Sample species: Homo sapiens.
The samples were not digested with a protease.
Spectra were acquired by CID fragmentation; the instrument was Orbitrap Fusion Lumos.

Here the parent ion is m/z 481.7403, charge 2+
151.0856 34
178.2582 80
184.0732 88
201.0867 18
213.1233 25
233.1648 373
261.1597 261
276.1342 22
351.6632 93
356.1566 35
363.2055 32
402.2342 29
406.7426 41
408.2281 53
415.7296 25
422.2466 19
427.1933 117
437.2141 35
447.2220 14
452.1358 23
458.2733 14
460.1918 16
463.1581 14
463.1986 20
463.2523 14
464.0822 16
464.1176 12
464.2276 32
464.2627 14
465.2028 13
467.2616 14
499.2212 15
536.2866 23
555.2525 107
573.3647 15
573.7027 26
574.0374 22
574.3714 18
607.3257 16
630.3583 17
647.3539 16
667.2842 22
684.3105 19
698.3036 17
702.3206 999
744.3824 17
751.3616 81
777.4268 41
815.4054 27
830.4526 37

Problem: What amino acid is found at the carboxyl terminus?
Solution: Residue: alanine (A).

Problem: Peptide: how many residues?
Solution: Peptide length = 8 residues.

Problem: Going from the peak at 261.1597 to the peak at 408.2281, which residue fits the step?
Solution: The interval measures 147.0684 and matches phenylalanine (F), residue mass 147.0684.

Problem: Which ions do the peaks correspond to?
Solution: 201.0867 y2-H2O | 233.1648 a2 | 261.1597 b2 | 276.1342 FQ internal | 351.6632 y6++ | 356.1566 y3 | 408.2281 b3 | 427.1933 y4 | 437.2141 b7++ | 536.2866 b4 | 555.2525 y5 | 607.3257 b5 | 684.3105 y6-H2O | 702.3206 y6 | 744.3824 b6 | 815.4054 y7

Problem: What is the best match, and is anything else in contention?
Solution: FLFQAHEA
Chance of being right: 99%
Other candidates: none close